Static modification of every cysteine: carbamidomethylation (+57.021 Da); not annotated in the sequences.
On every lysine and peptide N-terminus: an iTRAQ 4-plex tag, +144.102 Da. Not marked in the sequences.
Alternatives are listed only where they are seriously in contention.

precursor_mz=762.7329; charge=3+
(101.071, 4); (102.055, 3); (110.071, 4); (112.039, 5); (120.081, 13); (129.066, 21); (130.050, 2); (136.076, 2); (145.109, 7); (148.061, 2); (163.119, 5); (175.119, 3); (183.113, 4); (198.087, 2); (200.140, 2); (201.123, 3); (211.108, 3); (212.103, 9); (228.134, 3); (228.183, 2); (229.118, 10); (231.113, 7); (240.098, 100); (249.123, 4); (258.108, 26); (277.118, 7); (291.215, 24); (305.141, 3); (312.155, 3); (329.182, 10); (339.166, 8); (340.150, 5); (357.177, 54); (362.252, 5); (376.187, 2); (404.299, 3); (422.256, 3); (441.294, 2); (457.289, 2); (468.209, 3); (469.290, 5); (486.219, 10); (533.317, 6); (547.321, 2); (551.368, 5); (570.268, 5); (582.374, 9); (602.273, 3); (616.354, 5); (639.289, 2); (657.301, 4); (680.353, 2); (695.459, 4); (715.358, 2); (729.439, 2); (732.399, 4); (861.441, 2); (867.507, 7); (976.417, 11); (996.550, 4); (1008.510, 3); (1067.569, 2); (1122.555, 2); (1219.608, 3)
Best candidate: PGGLLLGDEAPNFEANTTIGR
Assignment confidence: 90%
Chemical formula: C97[13C]3H160N27[15N]O33
Monoisotopic mass: 2285.1774 Da
Bonds covered: 12 of 20
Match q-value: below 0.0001
Taxon: Mus musculus
Neutral mass: 2285.177 Da
Order not shown by the fragments: P1-L4, G7-D8, A15-N16, T17-G20
Ions assigned: 102.055 = imm(E), 120.081 = imm(F), 145.109 = tag ion, 175.119 = y_1, 441.294 = a_4, 469.290 = b_4, 547.321 = y_5, 582.374 = b_5, 695.459 = b_6, 732.399 = y_7, 861.441 = y_8, 867.507 = b_8, 996.550 = b_9, 1008.510 = y_9, 1122.555 = y_10, 1219.608 = y_11

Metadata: The sample analysed here came from Mus musculus. Conditions of this sample: material: sperm; itraq mix: Cmtm4 knockout and wild type. Enzymatic digestion was performed using trypsin. What were the spectra measured on? Q Exactive.